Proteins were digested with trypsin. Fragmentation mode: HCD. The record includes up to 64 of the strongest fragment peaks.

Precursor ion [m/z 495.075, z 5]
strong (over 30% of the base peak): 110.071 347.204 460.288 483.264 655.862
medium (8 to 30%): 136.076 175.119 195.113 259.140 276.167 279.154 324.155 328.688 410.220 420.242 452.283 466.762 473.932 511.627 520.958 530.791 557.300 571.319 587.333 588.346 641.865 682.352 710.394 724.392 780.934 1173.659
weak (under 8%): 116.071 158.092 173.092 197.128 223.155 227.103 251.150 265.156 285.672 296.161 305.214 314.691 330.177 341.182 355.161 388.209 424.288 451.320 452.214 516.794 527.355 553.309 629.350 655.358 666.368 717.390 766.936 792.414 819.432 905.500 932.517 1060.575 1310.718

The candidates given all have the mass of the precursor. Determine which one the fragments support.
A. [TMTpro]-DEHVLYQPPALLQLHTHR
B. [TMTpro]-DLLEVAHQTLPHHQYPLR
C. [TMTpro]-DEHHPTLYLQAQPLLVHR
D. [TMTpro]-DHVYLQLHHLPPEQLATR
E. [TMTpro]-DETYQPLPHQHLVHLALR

[TMTpro]-DHVYLQLHHLPPEQLATR, choice D.

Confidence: very high, 99%
Identified fragments:
Imm-H 110.071
Imm-Y 136.076
y_1-NH3 158.092
internal AT 173.092
y_1 175.119
internal PP 195.113
internal LH-CO 223.155
internal PE 227.103
internal LH 251.150
y_2-NH3 259.140
y_2 276.167
b_2(2+) 279.154
y_5-H2O(2+) 285.672
cleaved tag 305.214
internal PPE 324.155
b_3(2+) 328.688
y_3-NH3 330.177
y_3 347.204
internal PEQ 355.161
internal LHH 388.209
b_4(2+) 410.220
b_1 420.242
internal PPEQ 452.214
y_4 460.288
b_5(2+) 466.762
b_9(3+) 483.264
b_10(3+) 520.958
b_6(2+) 530.791
b_11(3+) 553.309
b_2 557.300
y_5-NH3 571.319
b_7(2+) 587.333
y_5 588.346
b_8(2+) 655.862
y_6 717.390
b_9(2+) 724.392
b_10(2+) 780.934
b_4 819.432
b_5 932.517
b_6 1060.575
b_7 1173.659
b_8 1310.718